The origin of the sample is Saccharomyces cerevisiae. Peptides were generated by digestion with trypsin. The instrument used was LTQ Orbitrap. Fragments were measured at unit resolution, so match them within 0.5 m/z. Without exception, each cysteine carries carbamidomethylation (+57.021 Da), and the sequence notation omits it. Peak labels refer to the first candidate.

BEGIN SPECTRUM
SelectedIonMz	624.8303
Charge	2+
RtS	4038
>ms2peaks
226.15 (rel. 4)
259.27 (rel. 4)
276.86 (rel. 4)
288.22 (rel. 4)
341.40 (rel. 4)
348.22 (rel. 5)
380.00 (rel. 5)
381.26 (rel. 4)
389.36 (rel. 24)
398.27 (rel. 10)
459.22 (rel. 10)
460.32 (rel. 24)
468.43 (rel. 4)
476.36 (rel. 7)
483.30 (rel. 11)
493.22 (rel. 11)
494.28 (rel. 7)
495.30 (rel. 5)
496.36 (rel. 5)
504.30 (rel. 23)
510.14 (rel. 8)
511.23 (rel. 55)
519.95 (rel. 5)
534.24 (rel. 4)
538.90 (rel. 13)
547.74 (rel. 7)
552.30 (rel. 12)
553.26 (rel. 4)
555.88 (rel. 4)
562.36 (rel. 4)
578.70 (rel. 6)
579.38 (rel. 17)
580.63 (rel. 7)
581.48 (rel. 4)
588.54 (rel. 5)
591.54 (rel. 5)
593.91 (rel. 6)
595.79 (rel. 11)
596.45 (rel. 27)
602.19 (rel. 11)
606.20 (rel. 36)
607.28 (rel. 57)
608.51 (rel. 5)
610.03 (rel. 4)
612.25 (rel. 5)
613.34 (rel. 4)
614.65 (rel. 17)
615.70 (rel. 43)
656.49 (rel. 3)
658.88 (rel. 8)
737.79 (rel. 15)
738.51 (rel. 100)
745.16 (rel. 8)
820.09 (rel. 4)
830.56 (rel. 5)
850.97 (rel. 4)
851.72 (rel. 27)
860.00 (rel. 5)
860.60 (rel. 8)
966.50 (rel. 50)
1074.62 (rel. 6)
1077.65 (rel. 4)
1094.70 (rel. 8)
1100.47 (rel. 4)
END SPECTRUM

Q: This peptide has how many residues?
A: 11 amino acid residues.

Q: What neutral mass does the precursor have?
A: Subtract 1.00728 from the m/z and multiply the result by 2: 1247.646 Da.

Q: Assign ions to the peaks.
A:
b_4-NH3: 381.26
b_4: 398.27
a_5: 483.30
b_5-H2O or y_4-NH3: 493.22
b_5: 511.23
y_9-H2O 2+: 538.90
y_10 2+: 596.45
precursor-H2O 2+: 615.70
y_6: 738.51
y_7: 851.72
y_8: 966.50
y_9-NH3: 1077.65
y_9: 1094.70

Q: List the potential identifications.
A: GPQDIDLDTIR(+6.02)
Est. probability: 99%